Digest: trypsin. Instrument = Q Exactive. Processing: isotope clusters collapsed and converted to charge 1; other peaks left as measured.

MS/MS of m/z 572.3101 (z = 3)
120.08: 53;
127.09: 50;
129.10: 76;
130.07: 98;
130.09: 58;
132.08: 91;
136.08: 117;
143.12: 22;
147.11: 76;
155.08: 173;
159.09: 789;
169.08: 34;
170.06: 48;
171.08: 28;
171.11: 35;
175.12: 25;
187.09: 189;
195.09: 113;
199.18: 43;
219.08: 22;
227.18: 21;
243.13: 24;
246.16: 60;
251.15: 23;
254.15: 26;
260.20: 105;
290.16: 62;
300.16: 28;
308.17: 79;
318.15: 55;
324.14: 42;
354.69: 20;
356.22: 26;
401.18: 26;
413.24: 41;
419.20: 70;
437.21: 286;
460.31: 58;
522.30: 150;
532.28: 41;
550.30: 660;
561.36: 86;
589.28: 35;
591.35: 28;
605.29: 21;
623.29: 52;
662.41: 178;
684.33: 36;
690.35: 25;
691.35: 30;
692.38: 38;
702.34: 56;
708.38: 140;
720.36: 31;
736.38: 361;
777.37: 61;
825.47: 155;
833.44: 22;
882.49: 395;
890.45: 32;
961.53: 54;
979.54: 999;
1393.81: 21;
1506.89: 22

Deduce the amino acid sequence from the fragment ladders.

The precursor's neutral mass is 1713.908 Da, given m/z 572.3101 and charge 3+.

y series from the C-terminal end, starting value H2O + H+ (19.018):
y1 147.11: +128.09 = K
y2 260.20: +113.09 = L/I
y4 460.31: +200.11 = perhaps L/I + S, or T + V (order unknown)
y5 561.36: +101.05 = T
y6 662.41: +101.05 = T
y7 825.47: +163.06 = Y
y8 882.49: +57.02 = G
y9 979.54: +97.05 = P
Delta (MH+ - last y): 735.38 = an unread stretch

b ions in order from the N-terminus, measured from a proton (1.007):
b2 195.09: +194.08 = perhaps G + H (order unknown)
b3 308.17: +113.08 = L/I
b4 437.21: +129.04 = E
b5 550.30: +113.09 = L/I
b6 736.38: +186.08 = W
b7 833.44: +97.06 = P
b8 890.45: +57.01 = G

Together the steps give [194.08]LELWPGYTT[200.11]LK, with each open stretch written as its mass. Read L as L or I.

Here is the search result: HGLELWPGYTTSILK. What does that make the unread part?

194.08 Da is HG, whose residues add up to 194.080.
200.11 Da is SI, whose residues add up to 200.116.
The whole peptide comes to 1713.909 Da, against 1713.908 measured.

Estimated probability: 0.99
Fragment ions:
mz,ion
979.54,y9
159.09,immonium W
550.30,b5
882.49,y8
736.38,b6
437.21,b4
662.41,y6
155.08,internal PG
825.47,y7
522.30,a5
708.38,a6
136.08,immonium Y
195.09,b2
260.20,y2
561.36,y5
308.17,b3
129.10,y1-H2O
147.11,y1
419.20,b4-H2O
290.16,b3-H2O
460.31,y4
130.09,y1-NH3
318.15,internal PGY
961.53,y9-H2O
127.09,internal PG-CO
199.18,internal IL-CO
532.28,b5-H2O
413.24,y7^2
171.11,internal GL
890.45,b8
300.16,internal GLE
356.22,internal LEL
243.13,internal LE
833.44,b7
143.12,internal GL-CO
227.18,internal IL